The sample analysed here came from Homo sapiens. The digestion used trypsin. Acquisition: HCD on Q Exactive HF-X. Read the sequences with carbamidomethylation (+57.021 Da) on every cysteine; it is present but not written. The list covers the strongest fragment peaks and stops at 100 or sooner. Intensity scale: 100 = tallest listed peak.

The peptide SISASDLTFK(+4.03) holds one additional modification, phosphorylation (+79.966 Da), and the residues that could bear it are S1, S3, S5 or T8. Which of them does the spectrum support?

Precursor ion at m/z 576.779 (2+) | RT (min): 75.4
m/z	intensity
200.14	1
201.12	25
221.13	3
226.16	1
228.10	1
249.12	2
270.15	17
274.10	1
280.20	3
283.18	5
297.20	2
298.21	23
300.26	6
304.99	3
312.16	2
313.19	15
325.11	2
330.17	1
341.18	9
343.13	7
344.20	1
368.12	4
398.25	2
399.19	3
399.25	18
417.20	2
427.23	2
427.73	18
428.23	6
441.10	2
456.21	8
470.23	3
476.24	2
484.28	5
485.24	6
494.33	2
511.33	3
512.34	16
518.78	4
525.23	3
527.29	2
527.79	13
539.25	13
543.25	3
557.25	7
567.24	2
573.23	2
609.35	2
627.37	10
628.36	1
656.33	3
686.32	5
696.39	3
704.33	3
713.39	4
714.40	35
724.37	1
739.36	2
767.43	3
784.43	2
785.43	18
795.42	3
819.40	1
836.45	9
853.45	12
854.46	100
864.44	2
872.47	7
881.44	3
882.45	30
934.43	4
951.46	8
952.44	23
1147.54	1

What is seen for b2 at 201.12 and y8 at 952.44 fits S3 and does not fit S1. Compatible with b3 at 368.12, y6 at 714.40 and y7 at 785.43: S3. Not compatible: S5. The evidence from y3 at 399.25, y6 at 714.40 and y7 at 785.43 fits S3 and not T8. The residue carrying it is S3: SIS(+79.97)ASDLTFK(+4.03).

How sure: confident
Annotation: y2 = 298.21 | y3 = 399.25 | y4 = 512.34 | y5 = 627.37 | y6 = 714.40 | y7 = 785.43 | y8 = 952.44 | b2 = 201.12 | b3 = 368.12 | y2-18 = 280.20 | y4-18 = 494.33 | y5-18 = 609.35 | y6-18 = 696.39 | y7-18 = 767.43 | y8-98 = 854.46 | y8-18 = 934.43 | y8-98^2+ = 427.73 | y9-98^2+ = 484.28 | b3-98 = 270.15 | b4-98 = 341.18 | b7-98 = 656.33 | precursor-98^2+ = 527.79 | int TF-28 = 221.13 | int TF = 249.12 | int ASD = 274.10 | int DLT-18 = 312.16 | int DLT = 330.17 | int SDLT = 417.20 | int S(+79.97)ASD = 441.10